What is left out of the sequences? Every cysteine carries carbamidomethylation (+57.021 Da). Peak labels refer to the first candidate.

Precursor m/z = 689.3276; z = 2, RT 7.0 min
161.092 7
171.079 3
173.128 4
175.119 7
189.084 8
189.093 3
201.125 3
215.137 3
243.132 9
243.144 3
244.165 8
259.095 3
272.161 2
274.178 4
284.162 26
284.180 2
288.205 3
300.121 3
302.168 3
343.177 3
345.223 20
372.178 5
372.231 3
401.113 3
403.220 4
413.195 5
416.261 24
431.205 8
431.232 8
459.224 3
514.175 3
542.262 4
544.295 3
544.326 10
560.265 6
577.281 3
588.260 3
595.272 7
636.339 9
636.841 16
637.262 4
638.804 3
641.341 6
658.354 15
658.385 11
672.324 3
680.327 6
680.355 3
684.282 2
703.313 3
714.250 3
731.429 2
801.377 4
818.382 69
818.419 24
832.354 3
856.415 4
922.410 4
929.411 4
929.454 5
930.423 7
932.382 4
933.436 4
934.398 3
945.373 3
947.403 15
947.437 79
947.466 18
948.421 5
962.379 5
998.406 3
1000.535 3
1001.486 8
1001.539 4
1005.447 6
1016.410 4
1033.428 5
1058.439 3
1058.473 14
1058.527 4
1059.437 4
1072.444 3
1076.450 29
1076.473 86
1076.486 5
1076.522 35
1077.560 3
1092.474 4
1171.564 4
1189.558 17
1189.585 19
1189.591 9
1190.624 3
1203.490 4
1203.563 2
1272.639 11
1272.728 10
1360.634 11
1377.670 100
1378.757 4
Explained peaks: y(9)+ (1076.473) | y(8)+ (947.437) | y(7)+ (818.382) | b(3)-H2O+ (284.162) | y(4)+ (416.261) | y(3)+ (345.223) | y(10)+ (1189.558) | y(6)+ (658.354) | y(9)-H2O+ (1058.473) | y(5)+ (544.326) | int. IE (243.132) | b(4)+ (431.205) | b(2)+ (189.084) | y(1)+ (175.119) | y(8)-NH3+ (930.423) | a(2)+ (161.092) | precursor-H2O++ (680.327) | b(5)+ (560.265) | y(6)-NH3+ (641.341) | b(9)+ (1033.428) | b(4)-H2O+ (413.195) | int. IEE (372.178) | b(8)+ (962.379) | y(9)-NH3+ (1059.437) | y(7)-NH3+ (801.377) | a(4)+ (403.220) | a(3)+ (274.178) | b(9)-NH3+ (1016.410) | y(10)-H2O+ (1171.564) | y(8)-H2O+ (929.411) | b(10)-H2O+ (1072.444) | b(3)+ (302.168) | int. IE-CO (215.137) | y(2)+ (288.205) | y(11)++ (638.804) | b(8)-NH3+ (945.373) | b(2)-H2O+ (171.079)
Match: TSIEECNQAGIR
Conf.: confident, 99%
Runners-up: none
Chemical formula: C54H92N18O22S | Calculated mass: 1376.6354 Da | Precursor error: +3.8 ppm | Matched intensity: 50% | Bond coverage: 11 of 11 | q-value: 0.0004 | Protein's organism: Strongyloides stercoralis | Observed mass: 1376.641 Da | Residues the ladder does not order: none

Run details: The origin of the sample is Strongyloides stercoralis. Experimental condition: material: infective third-stage larvae (iL3); time: 3 days agar plate culture; extract: RapiGest SF in TEAB lysate, tryptic digest. Digested with trypsin. Mass spectrometer used: TripleTOF 5600.